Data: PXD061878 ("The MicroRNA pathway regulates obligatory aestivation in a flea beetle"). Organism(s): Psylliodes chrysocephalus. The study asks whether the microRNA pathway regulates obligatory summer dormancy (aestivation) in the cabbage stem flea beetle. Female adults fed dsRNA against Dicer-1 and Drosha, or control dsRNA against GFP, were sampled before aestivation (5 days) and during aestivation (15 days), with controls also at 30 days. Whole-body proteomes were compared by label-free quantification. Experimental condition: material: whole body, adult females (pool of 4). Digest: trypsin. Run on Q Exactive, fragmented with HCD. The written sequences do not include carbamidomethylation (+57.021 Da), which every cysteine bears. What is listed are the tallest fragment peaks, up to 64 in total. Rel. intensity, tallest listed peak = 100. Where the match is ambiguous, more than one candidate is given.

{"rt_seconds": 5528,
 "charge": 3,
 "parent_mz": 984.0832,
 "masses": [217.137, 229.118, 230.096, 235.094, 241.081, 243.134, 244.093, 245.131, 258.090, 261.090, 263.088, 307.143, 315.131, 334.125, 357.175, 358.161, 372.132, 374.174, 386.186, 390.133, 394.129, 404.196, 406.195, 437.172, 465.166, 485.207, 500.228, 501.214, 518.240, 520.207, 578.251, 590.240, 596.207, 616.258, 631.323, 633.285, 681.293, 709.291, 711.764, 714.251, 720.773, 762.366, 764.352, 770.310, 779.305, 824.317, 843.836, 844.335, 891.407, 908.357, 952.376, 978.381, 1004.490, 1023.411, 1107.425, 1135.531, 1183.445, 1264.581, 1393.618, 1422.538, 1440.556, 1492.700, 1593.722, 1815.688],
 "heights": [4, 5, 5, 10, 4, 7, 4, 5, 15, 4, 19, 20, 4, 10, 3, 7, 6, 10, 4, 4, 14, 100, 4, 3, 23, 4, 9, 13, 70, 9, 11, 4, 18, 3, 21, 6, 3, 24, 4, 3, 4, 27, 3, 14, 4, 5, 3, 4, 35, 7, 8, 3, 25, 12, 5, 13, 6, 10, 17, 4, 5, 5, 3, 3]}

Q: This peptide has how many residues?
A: The peptide has 25 residues.

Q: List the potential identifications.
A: MMMAMIDQACSSTVEEMLEMLNPCK
P(correct): 99%
Alternatives: -

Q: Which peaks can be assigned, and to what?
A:
y(2) 307.14
y(3) 404.20
y(4) 518.24
y(5) 631.32
y(6) 762.37
y(7) 891.41
y(8) 1004.49
y(9) 1135.53
y(10) 1264.58
y(11) 1393.62
y(13) 1593.72
b(2) 263.09
b(3) 394.13
b(4) 465.17
b(5) 596.21
b(6) 709.29
b(7) 824.32
b(8) 952.38
b(9) 1023.41
b(10) 1183.45
y(3)-H2O 386.19
y(4)-H2O 500.23
y(4)-NH3 501.21
b(13)-H2O 1440.56
a(2) 235.09
a(4) 437.17
a(6) 681.29
int. MI-CO 217.14
int. ID 229.12
int. PC-CO 230.10
int. LE 243.13
int. DQ 244.09
int. MI 245.13
int. PC 258.09
int. EM 261.09
int. DQA 315.13
int. MMA 334.13
int. IDQ 357.18
int. VEE 358.16
int. NPC 372.13
int. EML 374.17
int. EEM 390.13

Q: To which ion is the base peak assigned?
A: m/z 404.196 is labelled y(3), which refers to the last 3 residues (PCK), charge 1+.